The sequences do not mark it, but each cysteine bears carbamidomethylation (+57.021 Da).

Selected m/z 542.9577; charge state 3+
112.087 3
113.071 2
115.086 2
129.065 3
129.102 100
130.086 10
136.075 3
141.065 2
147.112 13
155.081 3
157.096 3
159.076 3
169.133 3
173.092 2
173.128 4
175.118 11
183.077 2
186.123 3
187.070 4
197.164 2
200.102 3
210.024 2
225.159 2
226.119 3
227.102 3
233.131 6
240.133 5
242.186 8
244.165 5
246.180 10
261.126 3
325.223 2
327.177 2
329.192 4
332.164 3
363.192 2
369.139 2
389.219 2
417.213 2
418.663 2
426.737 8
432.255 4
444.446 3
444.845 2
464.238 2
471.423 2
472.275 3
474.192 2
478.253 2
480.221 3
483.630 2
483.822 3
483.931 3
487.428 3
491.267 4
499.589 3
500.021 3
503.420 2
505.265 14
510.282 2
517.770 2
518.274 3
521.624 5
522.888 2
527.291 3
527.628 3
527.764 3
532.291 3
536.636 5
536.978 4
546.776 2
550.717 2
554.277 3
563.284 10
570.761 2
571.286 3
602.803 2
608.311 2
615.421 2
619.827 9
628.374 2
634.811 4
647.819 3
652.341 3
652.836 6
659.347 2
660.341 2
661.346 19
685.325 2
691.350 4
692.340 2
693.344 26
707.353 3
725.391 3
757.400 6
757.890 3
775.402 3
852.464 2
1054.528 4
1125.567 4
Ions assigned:
112.087	Imm-R-NH3
129.102	y1-H2O
130.086	y1-NH3
147.112	y1
225.159	b2-NH3
242.186	b2
246.180	y2
325.223	b3-CH4SO
332.164	int(M(ox)IA)
389.219	b3
426.737	y7^2+
472.275	y4
478.253	int(SHRP)
505.265	y13^3+
521.624	precursor-CH4SO^3+
527.764	y9^2+
554.277	y10-H2O^2+
563.284	y10^2+
619.827	y11^2+
628.374	y5
661.346	y12-CH4SO^2+
691.350	b12^2+
693.344	y12^2+
725.391	y13-CH4SO^2+
757.400	y13^2+
757.890	y13^2+ isotope
775.402	b7
852.464	y7
1054.528	y9
1125.567	y10
Rank 1: IKM(ox)IASDSHRPEVK
How sure: confident, 99%
Alternatives: none
Mods: oxidation on M3; Elemental formula: C69H119N21O22S; Explained intensity: 58%; Bonds covered: 10 of 13; Protein match: Bcl-2-associated transcription factor 1 (Bclaf1, Q8K019); Taxon: Mus musculus

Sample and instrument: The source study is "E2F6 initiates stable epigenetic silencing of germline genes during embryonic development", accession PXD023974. Organism(s): Mus musculus. Sample details: strain: E14TG2a embryonic stem cells; material: nuclear extract; genotype: 3xHA-E2F6 expressing; treatment: anti-HA immunoprecipitation. The data come from Q Exactive Plus.